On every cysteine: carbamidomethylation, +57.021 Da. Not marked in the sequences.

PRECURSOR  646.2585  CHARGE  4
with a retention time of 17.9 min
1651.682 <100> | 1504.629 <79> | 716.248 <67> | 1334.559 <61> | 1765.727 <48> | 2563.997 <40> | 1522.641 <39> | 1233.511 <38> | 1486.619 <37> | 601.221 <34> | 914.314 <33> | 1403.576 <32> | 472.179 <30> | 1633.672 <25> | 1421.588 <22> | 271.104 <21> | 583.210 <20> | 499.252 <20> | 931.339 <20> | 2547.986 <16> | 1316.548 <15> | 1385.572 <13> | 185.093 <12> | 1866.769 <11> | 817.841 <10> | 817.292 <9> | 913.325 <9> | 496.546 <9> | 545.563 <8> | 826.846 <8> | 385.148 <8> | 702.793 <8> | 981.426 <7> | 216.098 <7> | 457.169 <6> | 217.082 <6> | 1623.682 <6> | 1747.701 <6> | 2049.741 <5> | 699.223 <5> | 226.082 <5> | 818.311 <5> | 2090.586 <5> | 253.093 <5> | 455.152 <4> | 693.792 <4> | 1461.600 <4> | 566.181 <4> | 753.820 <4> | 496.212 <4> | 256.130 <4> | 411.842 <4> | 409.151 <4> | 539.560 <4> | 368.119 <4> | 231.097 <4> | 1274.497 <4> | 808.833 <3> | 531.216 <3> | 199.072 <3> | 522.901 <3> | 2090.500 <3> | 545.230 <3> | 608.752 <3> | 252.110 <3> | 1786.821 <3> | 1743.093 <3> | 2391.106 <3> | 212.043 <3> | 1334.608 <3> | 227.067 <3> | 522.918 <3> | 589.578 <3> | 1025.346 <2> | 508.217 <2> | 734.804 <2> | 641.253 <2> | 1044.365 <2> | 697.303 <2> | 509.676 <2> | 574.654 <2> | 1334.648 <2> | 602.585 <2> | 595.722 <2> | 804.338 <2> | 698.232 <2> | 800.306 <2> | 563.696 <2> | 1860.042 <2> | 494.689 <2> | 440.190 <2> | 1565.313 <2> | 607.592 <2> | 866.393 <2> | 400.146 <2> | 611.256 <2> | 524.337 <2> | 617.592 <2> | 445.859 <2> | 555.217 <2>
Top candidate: [+42.0106]-AAAKDTHEDHDTSTENTDESNHD
Confidence: very high
Mods: acetylation on the N-terminus
Elemental formula: C100H148N32O49
Intensity explained: 76%
Cleavages seen: 16 of 22
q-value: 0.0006
Protein: Ran-specific GTPase-activating protein (RANBP1, P43487)
Position in protein: 2-24
What each peak is: 185.093 (b2), 199.072 (int. DT-H2O), 216.098 (int. NT), 217.082 (int. DT), 231.097 (int. TE), 252.110 (int. NH), 253.093 (y2-H2O), 256.130 (b3), 271.104 (y2), 368.119 (y3-NH3), 385.148 (y3), 400.146 (y7-H2O++), 409.151 (y7++), 411.842 (b11+++), 455.152 (y4-NH3), 457.169 (y8-H2O++), 472.179 (y4), 499.252 (b5), 508.217 (b14+++), 583.210 (y5-H2O), 601.221 (y5), 608.752 (b11-NH3++), 698.232 (y6-H2O), 699.223 (y6-NH3), 702.793 (b13-NH3++), 716.248 (y6), 817.292 (y7), 866.393 (b8), 913.325 (y8-H2O), 914.314 (y8-NH3), 931.339 (y8), 981.426 (b9), 1233.511 (b11), 1316.548 (b12-H2O), 1334.559 (b12), 1403.576 (b13-H2O), 1421.588 (b13), 1504.629 (b14-H2O), 1522.641 (b14), 1623.682 (a15), 1633.672 (b15-H2O), 1651.682 (b15), 1747.701 (b16-H2O), 1765.727 (b16), 1866.769 (b17)

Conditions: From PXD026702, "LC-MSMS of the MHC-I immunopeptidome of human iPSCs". The analysed material came from Homo sapiens. The sample: strain: Fibro-iPSC; material: cells; treatment: untreated; extract: MHC class I immunoprecipitation (W6/32). Data were acquired on peptides that had not been treated with a protease. Data were collected on Q Exactive HF.